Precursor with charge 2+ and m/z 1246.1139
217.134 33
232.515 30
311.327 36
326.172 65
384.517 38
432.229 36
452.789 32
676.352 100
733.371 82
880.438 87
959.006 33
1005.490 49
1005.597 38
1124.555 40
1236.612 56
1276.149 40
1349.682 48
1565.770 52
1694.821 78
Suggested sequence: PFPLDVQESELNEIFGPFGPMK
Estimated confidence: strong
Runners-up: -
Mods: none; Chemical formula: C116H171N25O34S; Cleavages seen: 8 of 21; Protein: Serine/arginine (SR)-type shuttling mRNA binding protein NPL3 (NPL3, Q01560); Residues: 131-152; Protein's organism: Saccharomyces cerevisiae
Labelled peaks:
m/z 217.134: a(2)
m/z 326.172: int(PLD)
m/z 432.229: y(4)
m/z 676.352: y(6)
m/z 733.371: y(7)
m/z 880.438: y(8)
m/z 1236.612: y(11)
m/z 1349.682: y(12)
m/z 1565.770: y(14)
m/z 1694.821: y(15)

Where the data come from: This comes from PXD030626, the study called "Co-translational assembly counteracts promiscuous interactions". Species sampled: Saccharomyces cerevisiae. Experimental condition: material: affinity pull-down eluate. For digestion, trypsin was used. The measurements were made on Orbitrap Fusion Lumos. Charge deconvolution was applied to those fragments whose charge was readable.